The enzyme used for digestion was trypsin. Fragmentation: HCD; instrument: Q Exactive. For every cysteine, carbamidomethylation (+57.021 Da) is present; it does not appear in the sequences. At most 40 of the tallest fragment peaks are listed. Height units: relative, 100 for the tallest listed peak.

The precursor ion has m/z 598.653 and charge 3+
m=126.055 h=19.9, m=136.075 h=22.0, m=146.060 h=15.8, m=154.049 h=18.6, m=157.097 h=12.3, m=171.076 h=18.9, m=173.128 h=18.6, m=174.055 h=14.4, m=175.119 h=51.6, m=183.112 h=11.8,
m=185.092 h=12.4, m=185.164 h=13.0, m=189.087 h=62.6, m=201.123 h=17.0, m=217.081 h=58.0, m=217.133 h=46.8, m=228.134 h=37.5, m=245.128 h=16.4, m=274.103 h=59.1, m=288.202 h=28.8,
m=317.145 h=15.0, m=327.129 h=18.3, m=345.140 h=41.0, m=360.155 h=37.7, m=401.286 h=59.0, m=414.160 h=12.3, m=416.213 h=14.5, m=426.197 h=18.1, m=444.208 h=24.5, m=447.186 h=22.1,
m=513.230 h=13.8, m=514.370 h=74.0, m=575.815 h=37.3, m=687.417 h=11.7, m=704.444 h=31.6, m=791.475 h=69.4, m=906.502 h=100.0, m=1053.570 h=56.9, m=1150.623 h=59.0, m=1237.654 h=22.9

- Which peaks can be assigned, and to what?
  int(SP-CO) = 157.097, int(LS-CO) = 173.128, y1 = 175.119, int(LS-H2O) = 183.112, int(SP) = 185.092, a2 = 189.087, int(LS) = 201.123, b2 = 217.081, int(PF-CO) = 217.133, int(GAV) = 228.134, int(PF) = 245.128, b3 = 274.103, y2 = 288.202, a4 = 317.145, b4-H2O = 327.129, b4 = 345.140, int(PFD) = 360.155, y3 = 401.286, a5 = 416.213, b5-H2O = 426.197, b5 = 444.208, int(SPFD) = 447.186, y4 = 514.370, y9++ = 575.815, y5-NH3 = 687.417, y5 = 704.444, y6 = 791.475, y7 = 906.502, y8 = 1053.570, y9 = 1150.623, y10 = 1237.654

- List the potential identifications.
  #1 SEGAVLSPFDSW[+3.9949]LILR (90%)

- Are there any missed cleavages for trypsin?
  Missed cleavages: none.